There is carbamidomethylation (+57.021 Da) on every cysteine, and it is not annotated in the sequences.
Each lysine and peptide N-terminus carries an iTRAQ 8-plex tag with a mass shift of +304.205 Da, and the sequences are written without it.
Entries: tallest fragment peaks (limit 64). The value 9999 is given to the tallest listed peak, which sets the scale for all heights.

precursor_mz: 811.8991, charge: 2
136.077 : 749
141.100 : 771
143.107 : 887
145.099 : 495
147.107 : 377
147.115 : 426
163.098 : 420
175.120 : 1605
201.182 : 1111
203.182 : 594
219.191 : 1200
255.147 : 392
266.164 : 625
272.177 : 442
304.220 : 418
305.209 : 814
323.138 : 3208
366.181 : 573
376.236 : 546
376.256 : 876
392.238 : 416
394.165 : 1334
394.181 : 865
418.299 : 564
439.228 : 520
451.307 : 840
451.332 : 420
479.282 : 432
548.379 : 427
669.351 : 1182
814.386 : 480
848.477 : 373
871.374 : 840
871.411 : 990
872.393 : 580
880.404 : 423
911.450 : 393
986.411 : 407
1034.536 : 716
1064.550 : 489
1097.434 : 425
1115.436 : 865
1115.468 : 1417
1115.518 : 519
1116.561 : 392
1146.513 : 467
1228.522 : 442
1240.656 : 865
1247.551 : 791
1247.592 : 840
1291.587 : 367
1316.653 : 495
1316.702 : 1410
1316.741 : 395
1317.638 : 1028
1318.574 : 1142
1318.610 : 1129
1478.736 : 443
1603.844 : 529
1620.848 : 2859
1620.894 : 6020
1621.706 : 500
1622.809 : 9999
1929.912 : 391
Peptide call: ATSFSYCLVDR
Conf.: 60%
Annotated peaks: 1622.81 -> precursor | 175.12 -> y1 | 376.26 -> b1 | 1247.59 -> y10 | 136.08 -> Y immonium | 1146.51 -> y9

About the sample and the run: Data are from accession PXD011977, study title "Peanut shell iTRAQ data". The specimen is from Arachis hypogaea. Sample details: run type: fraction series; material: shell; extract: high-pH reversed-phase peptide fraction; itraq channels: mixed treatment conditions. The digesting enzyme was trypsin. Measured on TripleTOF 5600.